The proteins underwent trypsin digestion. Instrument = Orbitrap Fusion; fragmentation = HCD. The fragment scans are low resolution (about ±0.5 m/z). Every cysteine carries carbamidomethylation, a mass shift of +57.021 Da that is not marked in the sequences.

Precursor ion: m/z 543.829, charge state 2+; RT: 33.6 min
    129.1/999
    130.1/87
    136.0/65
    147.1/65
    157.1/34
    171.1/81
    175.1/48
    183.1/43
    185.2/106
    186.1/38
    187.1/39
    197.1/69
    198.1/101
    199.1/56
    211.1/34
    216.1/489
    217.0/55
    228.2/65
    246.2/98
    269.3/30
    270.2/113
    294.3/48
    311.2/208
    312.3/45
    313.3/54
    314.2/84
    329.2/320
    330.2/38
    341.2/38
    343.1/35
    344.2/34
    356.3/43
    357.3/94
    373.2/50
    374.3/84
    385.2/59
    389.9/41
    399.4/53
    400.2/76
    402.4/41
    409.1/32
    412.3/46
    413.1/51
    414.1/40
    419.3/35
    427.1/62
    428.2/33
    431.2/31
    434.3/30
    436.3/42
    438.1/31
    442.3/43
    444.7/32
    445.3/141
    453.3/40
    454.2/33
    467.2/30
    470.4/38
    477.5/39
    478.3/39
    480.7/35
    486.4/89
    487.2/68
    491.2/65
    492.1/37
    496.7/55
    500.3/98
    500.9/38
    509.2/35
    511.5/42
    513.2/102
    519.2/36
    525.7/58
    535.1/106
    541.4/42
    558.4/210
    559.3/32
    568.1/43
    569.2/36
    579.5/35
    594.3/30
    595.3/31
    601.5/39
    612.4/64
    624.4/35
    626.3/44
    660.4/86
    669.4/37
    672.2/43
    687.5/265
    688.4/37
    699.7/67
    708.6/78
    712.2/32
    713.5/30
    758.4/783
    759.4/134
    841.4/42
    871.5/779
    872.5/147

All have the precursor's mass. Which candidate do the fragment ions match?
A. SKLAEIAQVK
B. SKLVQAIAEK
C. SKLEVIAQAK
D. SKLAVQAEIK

The answer is A. Matched b and y ions stand at 18 for A, 11 for B, 8 for C and 14 for D.

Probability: 99%
Peak identities:
129.1 → y1-H2O
147.1 → y1
198.1 → b2-H2O
216.1 → b2
228.2 → y2-H2O
246.2 → y2
311.2 → b3-H2O
329.2 → b3
356.3 → y3-H2O
357.3 → y3-NH3 or b7^2
374.3 → y3
400.2 → b4
445.3 → y4
500.3 → y9^2
535.1 → prec-H2O^2
541.4 → y5-NH3
558.4 → y5
559.3 → y5 M+1
624.4 → b6-H2O
669.4 → y6-H2O
687.5 → y6
688.4 → y6 M+1
758.4 → y7
759.4 → y7 M+1
841.4 → b8
871.5 → y8
872.5 → y8 M+1